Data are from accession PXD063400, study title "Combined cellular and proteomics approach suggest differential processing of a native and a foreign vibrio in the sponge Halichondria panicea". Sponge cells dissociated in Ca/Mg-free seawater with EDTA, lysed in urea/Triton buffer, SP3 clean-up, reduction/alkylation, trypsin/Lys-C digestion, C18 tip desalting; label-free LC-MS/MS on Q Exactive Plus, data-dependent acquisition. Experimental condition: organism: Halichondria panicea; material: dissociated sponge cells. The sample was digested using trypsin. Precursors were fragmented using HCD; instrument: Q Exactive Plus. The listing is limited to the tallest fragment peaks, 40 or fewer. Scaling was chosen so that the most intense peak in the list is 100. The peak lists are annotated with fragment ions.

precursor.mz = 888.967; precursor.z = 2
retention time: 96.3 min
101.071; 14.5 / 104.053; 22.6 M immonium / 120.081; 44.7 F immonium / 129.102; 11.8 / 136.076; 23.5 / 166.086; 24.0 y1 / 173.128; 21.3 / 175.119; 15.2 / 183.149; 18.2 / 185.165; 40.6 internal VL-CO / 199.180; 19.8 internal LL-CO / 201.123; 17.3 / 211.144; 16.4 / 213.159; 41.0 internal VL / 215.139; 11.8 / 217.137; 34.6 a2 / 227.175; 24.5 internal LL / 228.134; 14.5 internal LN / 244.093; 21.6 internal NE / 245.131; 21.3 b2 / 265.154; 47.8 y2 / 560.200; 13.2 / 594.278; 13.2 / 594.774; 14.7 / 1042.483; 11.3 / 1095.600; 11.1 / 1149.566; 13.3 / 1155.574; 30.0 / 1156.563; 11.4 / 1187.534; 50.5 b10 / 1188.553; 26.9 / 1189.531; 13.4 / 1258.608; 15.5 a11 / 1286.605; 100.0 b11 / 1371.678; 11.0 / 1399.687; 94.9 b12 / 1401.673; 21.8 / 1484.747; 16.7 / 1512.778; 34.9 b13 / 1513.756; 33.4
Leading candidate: MLNEDELRDAVLLVF (prob. 0.90)
PTMs: none | Molecular formula: C79H129N19O25S | Calculated monoisotopic mass: 1775.9128 Da | Intensity explained: 63% | Stretches of unproven order: M1-L2, N3-A10